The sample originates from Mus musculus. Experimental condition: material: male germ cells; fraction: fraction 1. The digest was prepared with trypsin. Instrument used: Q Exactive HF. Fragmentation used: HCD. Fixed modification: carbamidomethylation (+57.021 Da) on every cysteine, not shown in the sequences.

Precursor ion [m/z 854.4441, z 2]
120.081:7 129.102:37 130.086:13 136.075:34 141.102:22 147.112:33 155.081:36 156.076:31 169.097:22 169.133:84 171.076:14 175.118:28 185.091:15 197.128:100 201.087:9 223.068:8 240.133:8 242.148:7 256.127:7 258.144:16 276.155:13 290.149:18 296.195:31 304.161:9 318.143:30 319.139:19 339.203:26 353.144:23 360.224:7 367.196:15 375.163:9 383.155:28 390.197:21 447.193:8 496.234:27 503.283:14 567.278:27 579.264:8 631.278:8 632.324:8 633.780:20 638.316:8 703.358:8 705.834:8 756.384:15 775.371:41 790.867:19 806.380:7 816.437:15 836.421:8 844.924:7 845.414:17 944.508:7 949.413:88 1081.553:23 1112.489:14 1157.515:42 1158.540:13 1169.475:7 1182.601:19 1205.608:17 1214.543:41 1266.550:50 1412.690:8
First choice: PVVTETHQLAELNEK
Certainty: 99%
Mods: none
Chemical formula: C74H122N20O26
Theoretical neutral mass: 1706.8839 Da
Precursor mass error: -6.0 ppm
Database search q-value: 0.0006
From protein: Serine/arginine repetitive matrix protein 2 (Srrm2, Q8BTI8)
Residues: 116-130
Neutral mass: 1706.874 Da
Residues the ladder does not order: P1-V2, T4-E5
What each peak is: 147.11 = y1 | 276.16 = y2 | 390.20 = y3 | 503.28 = y4 | 632.32 = y5 | 703.36 = y6 | 816.44 = y7 | 944.51 = y8 | 1081.55 = y9 | 1182.60 = y10 | 1412.69 = y12 | 756.38 = y13^2 | 197.13 = b2 | 296.20 = b3 | 1205.61 = b11 | 129.10 = y1-18 | 130.09 = y1-17 | 258.14 = y2-18 | 169.13 = a2